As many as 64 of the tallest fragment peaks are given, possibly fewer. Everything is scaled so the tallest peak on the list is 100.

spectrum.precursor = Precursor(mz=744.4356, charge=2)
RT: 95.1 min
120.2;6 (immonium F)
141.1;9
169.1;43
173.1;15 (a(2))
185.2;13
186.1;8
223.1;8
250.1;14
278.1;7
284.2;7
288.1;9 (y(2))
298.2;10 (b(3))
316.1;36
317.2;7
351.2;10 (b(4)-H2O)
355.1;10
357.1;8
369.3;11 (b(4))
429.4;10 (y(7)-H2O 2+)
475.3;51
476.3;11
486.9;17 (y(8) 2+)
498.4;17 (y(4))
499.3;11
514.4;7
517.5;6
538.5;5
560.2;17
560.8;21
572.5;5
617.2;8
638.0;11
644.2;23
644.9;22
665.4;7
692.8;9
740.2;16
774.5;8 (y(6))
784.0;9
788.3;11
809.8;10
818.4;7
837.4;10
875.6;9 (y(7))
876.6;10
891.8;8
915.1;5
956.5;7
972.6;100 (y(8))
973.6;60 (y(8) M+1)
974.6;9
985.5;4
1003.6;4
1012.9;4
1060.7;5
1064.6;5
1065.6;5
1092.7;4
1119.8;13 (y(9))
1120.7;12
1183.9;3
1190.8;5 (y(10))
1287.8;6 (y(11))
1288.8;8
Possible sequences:
1) SLPAFPTYLPLIR (prob. 0.99)
PTMs: none | Formula: C73H114N16O17 | Precursor mass error: +1.2 ppm | Bonds covered: 8 of 12 | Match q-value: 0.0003 | Species: Mus musculus

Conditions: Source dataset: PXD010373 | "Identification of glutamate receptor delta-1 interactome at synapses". Organism(s): Mus musculus. The study maps proteins that bind the glutamate receptor delta-1 (GluD1) at developing synapses, to explain how it organises inhibitory synapses. GluD1 was immunoprecipitated from synaptic membrane fractions of postnatal day 15 mouse brains in three independent replicates, each compared with a control pull-down using total rabbit IgG. Digestion of the proteins employed trypsin. These are HCD spectra acquired on Orbitrap Fusion Lumos. Expect fragment mass errors of up to 0.5 m/z.